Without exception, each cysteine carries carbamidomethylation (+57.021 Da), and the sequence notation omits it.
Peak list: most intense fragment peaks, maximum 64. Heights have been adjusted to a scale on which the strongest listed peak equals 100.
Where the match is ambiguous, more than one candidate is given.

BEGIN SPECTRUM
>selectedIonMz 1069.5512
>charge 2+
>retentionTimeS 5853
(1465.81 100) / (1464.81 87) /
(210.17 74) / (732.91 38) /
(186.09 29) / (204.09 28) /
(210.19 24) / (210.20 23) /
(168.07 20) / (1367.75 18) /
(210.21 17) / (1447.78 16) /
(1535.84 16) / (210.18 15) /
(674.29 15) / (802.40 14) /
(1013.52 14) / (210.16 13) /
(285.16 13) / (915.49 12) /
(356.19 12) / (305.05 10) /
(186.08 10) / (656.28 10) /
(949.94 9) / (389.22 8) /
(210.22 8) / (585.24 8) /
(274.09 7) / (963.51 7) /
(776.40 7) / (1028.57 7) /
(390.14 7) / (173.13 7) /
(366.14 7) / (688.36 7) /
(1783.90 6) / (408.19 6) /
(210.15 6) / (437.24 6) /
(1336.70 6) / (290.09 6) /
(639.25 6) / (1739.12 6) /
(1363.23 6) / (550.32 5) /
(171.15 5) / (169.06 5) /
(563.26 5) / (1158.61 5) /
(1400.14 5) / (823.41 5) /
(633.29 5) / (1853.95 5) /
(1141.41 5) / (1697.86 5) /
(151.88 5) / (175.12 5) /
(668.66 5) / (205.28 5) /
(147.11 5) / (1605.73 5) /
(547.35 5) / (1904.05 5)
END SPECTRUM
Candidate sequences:
#1 GQVASCAPPLEILNGEINGAK 99%
Modifications: only the fixed ones; Monoisotopic mass: 2137.0838 Da; Error: +1.9 ppm; Intensity explained: 52%; Bonds covered: 12 of 20; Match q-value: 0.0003; Protein: Complement factor H (Cfh, P06909); Protein positions: 624-644; Protein's organism: Mus musculus
Explained peaks:
mz,ion
147.11,y1
389.22,y4
688.36,y7
802.40,y8
915.49,y9
1028.57,y10
1367.75,y13
1464.81,y14
732.91,y14^2
1535.84,y15
1853.95,y18
186.09,b2
285.16,b3
356.19,b4
674.29,b7
1336.70,b13
1447.78,y14-17
169.06,b2-17
585.24,b6-18
656.28,b7-18
390.14,internal-ASCA
437.24,internal-PPLE
550.32,internal-PPLEI
1465.81,y14 13C

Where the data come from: Sample organism: Mus musculus. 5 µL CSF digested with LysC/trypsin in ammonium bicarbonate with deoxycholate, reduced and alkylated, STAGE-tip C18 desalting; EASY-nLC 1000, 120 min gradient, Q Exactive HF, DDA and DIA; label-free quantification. Experimental condition: material: cerebrospinal fluid. Proteins were digested with trypsin. Instrument: Q Exactive HF (fragmentation by HCD).